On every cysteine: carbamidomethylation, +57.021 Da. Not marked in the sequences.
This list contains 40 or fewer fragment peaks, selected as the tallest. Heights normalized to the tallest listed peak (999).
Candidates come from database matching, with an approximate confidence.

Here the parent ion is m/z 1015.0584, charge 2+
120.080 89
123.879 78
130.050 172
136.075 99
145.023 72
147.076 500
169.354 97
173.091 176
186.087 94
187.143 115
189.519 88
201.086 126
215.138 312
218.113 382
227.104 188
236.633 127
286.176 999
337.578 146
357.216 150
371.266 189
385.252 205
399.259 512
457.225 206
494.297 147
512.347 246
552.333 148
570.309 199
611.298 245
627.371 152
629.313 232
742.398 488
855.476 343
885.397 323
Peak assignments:
| m/z | ion |
|---|---|
| 147.076 | y1 +Q |
| 218.113 | y2 +A |
| 173.091 | b2 +TA |
| 286.176 | b3 +I |
| 399.259 | b4 +I |
| 512.347 | b5 +I |
| 627.371 | b6 +D |
| 742.398 | b7 +D |
| 855.476 | b8 +I |
| 130.050 | y1-NH3 |
| 201.086 | y2-NH3 |
| 371.266 | a4 |
| 187.143 | internal TI-CO |
| 215.138 | internal TI |
| 357.216 | internal TLAA |
| 457.225 | internal IIDD |
Rank 1: TAIIIDDIIDTAGTITLAAQ (0.90)
Mods: none; Calculated mass: 2028.0991 Da; Mass error: +1.6 ppm; Explained intensity: 66%; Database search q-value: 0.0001; Source protein: Ribose-phosphate pyrophosphokinase (prs, P65236); Location: 223-242; Taxon: Staphylococcus aureus; Observed mass: 2028.102 Da; Cleavage: one end was not made by the enzyme; Stretches of unproven order: T1-A2, I9-A18

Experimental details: The sample material stems from Staphylococcus aureus. The proteins were cleaved with trypsin. The mass spectrometer was Orbitrap Fusion Lumos.